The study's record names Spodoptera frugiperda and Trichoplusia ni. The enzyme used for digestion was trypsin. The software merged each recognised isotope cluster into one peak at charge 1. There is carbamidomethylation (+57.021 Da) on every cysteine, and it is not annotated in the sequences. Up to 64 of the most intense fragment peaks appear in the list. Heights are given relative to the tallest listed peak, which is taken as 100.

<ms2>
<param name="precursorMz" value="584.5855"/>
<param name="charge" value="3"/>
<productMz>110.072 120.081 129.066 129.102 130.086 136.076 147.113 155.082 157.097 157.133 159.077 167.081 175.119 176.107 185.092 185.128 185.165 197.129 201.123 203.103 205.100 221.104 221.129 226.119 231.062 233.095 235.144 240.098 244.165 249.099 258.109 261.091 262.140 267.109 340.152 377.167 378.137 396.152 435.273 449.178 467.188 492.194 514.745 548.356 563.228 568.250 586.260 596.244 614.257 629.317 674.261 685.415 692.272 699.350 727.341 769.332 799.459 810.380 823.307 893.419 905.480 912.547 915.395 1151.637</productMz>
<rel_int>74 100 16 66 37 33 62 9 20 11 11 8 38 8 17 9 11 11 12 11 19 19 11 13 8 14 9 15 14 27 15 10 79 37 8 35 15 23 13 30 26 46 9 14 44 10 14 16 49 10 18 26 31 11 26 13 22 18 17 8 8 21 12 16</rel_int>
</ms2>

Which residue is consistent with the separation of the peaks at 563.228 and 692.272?
The spacing of 129.044 matches glutamate (E), whose residue mass is 129.043.

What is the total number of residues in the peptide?
Residues: 15.

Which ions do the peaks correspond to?
| m/z | ion |
|---|---|
| 147.113 | y1 +K |
| 262.140 | y2 +D |
| 377.167 | y3 +D |
| 492.194 | y4 +N[+0.9840] |
| 563.228 | y5 +A |
| 692.272 | y6 +E |
| 823.307 | y7 +M |
| 267.109 | b2 +EH |
| 396.152 | b3 +E |
| 467.188 | b4 +A |
| 614.257 | b5 +F |
| 727.341 | b6 +L |
| 129.102 | y1-18 |
| 130.086 | y1-17 |
| 674.261 | y6-18 |
| 249.099 | b2-18 |
| 378.137 | b3-18 |
| 449.178 | b4-18 |
| 596.244 | b5-18 |
| 810.380 | b7-18 |
| 586.260 | b10-18^2 |
| 699.350 | a6 |
| 185.092 | internal-TT-18 |
| 203.103 | internal-TT |
| 205.100 | internal-TM-28 |
| 231.062 | internal-N[+0.9840]D |
| 233.095 | internal-TM |
| 261.091 | internal-ME |
| 110.072 | imm H |
| 120.081 | imm F |

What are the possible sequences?
EHEAFLTTMEAN[+0.9840]DDK (prob. 99%)

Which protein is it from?
Spectrin beta chain, non-erythrocytic 2 (LOC118267743, A0A9R0DMT1, Spodoptera frugiperda), residues 1210 to 1224 (other genes whose proteins hold it: 1).